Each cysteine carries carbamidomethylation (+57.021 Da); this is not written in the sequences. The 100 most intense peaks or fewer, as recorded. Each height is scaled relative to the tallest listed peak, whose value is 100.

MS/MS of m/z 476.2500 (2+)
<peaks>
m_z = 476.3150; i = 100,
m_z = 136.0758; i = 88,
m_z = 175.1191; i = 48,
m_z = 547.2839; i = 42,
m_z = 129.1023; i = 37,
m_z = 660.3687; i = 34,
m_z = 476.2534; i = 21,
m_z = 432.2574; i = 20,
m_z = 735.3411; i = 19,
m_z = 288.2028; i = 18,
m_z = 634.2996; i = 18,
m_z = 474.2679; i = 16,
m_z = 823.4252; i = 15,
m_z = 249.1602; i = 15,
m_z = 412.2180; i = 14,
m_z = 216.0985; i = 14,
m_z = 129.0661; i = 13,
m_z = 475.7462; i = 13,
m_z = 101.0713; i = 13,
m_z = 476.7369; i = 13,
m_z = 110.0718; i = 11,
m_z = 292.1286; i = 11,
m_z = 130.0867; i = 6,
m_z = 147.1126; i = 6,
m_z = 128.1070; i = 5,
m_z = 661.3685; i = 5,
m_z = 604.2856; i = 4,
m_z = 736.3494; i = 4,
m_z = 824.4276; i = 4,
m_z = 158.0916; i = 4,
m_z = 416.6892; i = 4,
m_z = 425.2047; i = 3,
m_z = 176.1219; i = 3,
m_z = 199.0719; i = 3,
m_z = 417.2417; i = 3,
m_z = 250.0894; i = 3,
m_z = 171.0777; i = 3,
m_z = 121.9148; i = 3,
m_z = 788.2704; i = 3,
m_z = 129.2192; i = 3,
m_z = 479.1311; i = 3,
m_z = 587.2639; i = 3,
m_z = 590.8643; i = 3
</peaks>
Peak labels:
m/z 136.0758: immonium Y
m/z 175.1191: y1
m/z 547.2839: y4
m/z 660.3687: y5
m/z 432.2574: y3
m/z 823.4252: y6
m/z 412.2180: y6^2
m/z 129.0661: b2
m/z 101.0713: a2
m/z 292.1286: b3
m/z 661.3685: y5 13C
m/z 824.4276: y6 13C
m/z 158.0916: y1-NH3
m/z 176.1219: y1 13C
Candidate: GAYLDKER
Certainty: near certain
Other contenders: -
Modified residues: none; Theoretical neutral mass: 950.4821 Da; Explained intensity: 47%; Cleavages seen: 5 of 7; From protein: Hydroxyproline dehydrogenase (PRODH2, Q9UF12); Protein positions: 305-312; Measured neutral mass: 950.485 Da; Order not fixed by the main ion series: G1-A2, K6-E7

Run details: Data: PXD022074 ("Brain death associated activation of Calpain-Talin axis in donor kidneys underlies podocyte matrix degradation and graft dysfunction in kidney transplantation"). Sampled organism(s): Homo sapiens. The study asks whether proteolytic degradation of podocyte cytoskeletal proteins in kidneys donated after brain death relates to post-transplant graft dysfunction. Pooled donor kidney biopsies from suboptimal and good outcome groups were separated by SDS-PAGE, and gel lanes were cut into slices for protein topography and migration analysis (PROTOMAP). Each pool was run in two aliquot lanes. Recorded for this sample: run type: fraction series; material: kidney cortex biopsy, pooled; fraction: gel slice 14. The proteins underwent trypsin digestion. The data come from Q Exactive HF.